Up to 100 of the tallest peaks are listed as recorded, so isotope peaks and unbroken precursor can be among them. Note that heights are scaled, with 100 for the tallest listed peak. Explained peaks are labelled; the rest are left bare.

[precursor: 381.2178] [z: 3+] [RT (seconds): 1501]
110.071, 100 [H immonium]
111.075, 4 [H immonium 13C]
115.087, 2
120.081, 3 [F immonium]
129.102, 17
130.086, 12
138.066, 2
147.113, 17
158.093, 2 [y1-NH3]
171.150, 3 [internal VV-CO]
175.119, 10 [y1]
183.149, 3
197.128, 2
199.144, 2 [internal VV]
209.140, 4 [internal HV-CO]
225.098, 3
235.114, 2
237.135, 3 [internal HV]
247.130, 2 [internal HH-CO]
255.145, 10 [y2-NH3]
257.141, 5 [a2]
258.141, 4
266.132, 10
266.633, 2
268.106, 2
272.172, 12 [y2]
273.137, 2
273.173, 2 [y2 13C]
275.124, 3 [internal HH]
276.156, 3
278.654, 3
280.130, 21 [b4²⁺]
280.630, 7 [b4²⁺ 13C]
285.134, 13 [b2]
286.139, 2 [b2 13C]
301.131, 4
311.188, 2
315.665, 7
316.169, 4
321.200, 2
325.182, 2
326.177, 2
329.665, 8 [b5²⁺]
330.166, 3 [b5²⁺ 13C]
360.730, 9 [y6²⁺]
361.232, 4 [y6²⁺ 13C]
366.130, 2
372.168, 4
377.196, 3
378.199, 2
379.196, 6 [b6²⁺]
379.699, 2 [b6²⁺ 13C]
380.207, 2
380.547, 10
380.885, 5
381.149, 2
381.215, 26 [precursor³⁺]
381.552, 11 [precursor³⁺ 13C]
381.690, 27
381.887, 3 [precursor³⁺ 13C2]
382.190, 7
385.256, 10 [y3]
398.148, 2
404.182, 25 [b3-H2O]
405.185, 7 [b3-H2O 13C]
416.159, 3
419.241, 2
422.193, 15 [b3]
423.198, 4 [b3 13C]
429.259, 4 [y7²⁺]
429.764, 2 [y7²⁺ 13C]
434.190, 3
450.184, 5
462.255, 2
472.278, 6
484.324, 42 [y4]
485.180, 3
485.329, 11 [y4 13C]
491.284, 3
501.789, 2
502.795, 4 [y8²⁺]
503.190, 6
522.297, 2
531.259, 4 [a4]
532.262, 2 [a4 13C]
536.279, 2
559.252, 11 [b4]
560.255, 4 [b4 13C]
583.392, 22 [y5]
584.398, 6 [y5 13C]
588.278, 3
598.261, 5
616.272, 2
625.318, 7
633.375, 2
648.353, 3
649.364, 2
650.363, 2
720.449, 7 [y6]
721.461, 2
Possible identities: {"HFHHVVIPR": "99%"}
Modified residues: none
Explained intensity: 66%
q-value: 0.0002
Source protein: AarF domain containing kinase 5 (Adck5, G3V9I7)
Measured neutral mass: 1140.632 Da
Residues the ladder does not order: none

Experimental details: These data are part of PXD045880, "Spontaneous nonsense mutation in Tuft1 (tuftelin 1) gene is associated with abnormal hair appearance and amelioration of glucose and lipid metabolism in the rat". The sample originates from Rattus norvegicus. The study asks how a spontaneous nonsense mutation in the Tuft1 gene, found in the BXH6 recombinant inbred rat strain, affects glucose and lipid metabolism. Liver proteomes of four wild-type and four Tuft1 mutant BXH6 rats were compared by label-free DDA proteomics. Sample details: strain: BXH6 recombinant inbred; material: liver; genotype: wild type. Proteolysis was carried out with trypsin. Mass spectrometer Orbitrap Exploris 480, fragmentation HCD.